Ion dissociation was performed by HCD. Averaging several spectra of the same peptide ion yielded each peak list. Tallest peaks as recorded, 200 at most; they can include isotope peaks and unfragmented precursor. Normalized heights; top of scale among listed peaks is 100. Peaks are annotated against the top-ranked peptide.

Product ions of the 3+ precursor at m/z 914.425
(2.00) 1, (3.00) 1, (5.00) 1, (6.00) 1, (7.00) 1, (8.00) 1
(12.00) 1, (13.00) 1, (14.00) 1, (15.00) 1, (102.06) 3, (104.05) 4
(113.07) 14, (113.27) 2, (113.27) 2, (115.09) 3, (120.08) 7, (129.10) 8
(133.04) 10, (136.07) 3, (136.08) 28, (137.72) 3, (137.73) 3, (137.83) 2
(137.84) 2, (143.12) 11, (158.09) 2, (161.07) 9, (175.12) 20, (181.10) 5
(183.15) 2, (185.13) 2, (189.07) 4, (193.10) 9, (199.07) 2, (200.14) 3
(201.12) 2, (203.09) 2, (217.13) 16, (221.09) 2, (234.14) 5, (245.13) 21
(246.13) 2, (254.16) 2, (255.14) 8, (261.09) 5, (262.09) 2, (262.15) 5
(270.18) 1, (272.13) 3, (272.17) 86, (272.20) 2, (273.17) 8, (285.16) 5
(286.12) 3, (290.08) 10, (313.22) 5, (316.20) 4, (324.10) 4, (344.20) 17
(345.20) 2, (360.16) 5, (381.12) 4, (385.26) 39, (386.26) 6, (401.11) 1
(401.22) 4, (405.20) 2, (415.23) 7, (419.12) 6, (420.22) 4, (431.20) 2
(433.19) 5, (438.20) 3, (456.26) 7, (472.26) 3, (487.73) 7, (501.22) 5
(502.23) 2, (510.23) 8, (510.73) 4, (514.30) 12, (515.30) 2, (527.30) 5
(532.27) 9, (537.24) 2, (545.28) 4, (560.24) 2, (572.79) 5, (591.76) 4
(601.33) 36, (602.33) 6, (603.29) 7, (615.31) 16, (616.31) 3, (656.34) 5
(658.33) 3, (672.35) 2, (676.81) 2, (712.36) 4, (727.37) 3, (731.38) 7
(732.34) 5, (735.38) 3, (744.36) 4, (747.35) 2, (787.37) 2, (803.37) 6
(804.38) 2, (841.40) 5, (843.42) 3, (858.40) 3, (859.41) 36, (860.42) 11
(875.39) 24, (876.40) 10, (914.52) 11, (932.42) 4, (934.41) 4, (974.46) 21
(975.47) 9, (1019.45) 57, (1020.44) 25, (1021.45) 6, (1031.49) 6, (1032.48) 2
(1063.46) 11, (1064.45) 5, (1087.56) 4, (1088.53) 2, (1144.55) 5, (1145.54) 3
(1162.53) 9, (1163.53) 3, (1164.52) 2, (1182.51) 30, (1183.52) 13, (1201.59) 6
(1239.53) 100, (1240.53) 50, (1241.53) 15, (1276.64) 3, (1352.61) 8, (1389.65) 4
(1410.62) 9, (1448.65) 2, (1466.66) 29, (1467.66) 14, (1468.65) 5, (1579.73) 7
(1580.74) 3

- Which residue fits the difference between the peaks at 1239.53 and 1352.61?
  The observed gap, 113.08, agrees with the residue mass of leucine or isoleucine (L/I), 113.08.

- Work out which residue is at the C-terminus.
  R = arginine.

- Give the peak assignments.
  175.12  y1 +R
272.17  y2 +P
385.26  y3 +L
514.30  y4 +E
601.33  y5 +S
859.41  y7 +EE
1019.45  y8 +C(cam)
510.23  y8(2+)
1182.51  y9 +Y
591.76  y9(2+)
1239.53  y10 +G
1352.61  y11 +I
676.81  y11(2+)
1466.66  y13 +GG
1579.73  y14 +L
189.07  b2 +GM
286.12  b3 +P
433.19  b4 +F
603.29  b6 +VA
732.34  b7 +E
803.37  b8 +A
934.41  b9 +M
1063.46  b10 +E
1162.53  b11 +V
1389.65  b14 +LGG
158.09  y1-17
254.16  y2-18
255.14  y2-17
712.36  y6-18
841.40  y7-18
501.22  y8-18(2+)
1448.65  y13-18
161.07  a2
405.20  a4
193.10  GY-28 internal
203.09  AM internal
217.13  PF-28 internal
221.09  GY internal
245.13  PF internal
261.09  ME internal
262.09  C(cam)E-28 internal
270.18  VLG internal
272.13  AEA internal
285.16  GGIG internal
290.08  C(cam)E internal
324.10  YC(cam) internal
344.20  PFV internal
360.16  MEV internal
381.12  GYC(cam) internal
401.11  C(cam)EE-18 internal
415.23  PFVA internal
419.12  C(cam)EE internal
431.20  AMEV internal
615.31  PFVAEA internal
102.06  E immonium
104.05  M immonium
120.08  F immonium
133.04  C(cam) immonium
136.08  Y immonium
246.13  PF internal M+1
273.17  y2 M+1
345.20  PFV internal M+1
386.26  y3 M+1
510.73  y8(2+) M+1
515.30  y4 M+1
602.33  y5 M+1
616.31  PFVAEA internal M+1
804.38  b8 M+1
860.42  y7 M+1
1020.44  y8 M+1
1021.45  y8 M+2
1064.45  b10 M+1
1163.53  b11 M+1
1164.52  b11 M+2
1183.52  y9 M+1
1240.53  y10 M+1
1241.53  y10 M+2
1467.66  y13 M+1
1468.65  y13 M+2
1580.74  y14 M+1

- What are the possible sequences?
  GMPFVAEAMEVLGGIGYC(cam)EESELPR (prob. 99%)

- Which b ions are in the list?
  b2, b3, b4, b6, b7, b8, b9, b10, b11 and b14.

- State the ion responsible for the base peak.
  The peak at m/z 1239.53 belongs to y10, i.e. the last 10 residues (GYCEESELPR), charge 1+.

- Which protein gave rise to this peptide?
  Putative acyl-CoA dehydrogenase AidB (aidB, P33224), residues 389 to 413.

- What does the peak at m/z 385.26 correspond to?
  The peak at m/z 385.26 is y3: the last 3 residues (LPR), charge 1+.